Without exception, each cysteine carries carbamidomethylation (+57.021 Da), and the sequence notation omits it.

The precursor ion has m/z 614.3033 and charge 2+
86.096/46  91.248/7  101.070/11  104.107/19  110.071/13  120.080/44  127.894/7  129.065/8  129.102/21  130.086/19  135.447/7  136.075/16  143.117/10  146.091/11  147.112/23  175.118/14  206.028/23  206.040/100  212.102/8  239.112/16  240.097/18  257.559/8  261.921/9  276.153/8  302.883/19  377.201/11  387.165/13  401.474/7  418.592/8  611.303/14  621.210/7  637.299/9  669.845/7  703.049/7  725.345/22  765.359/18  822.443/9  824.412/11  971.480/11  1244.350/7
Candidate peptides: {"QQFVNYATEK": "99%"}
Mods: none
Precursor mass error: -0.9 ppm
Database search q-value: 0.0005
Protein: Mitofusin-1 (Mfn1, Q811U4)
Residues: 644-653
Stretches of unproven order: Y6-A7
Labelled peaks:
- 101.07: a1
- 120.08: imm(F)
- 129.10: y1-18
- 130.09: y1-17
- 136.08: imm(Y)
- 147.11: y1
- 239.11: b2-18
- 240.10: b2-17
- 276.15: y2
- 377.20: y3
- 387.17: b3-17
- 611.30: y5
- 725.35: y6
- 824.41: y7
- 971.48: y8

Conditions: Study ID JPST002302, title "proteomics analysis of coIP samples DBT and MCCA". Sample organism: Mus musculus. The sample: genotype: wild type; treatment: anti-DBT antibody pull-down. Proteolysis was carried out with trypsin. Acquisition: HCD on Q Exactive.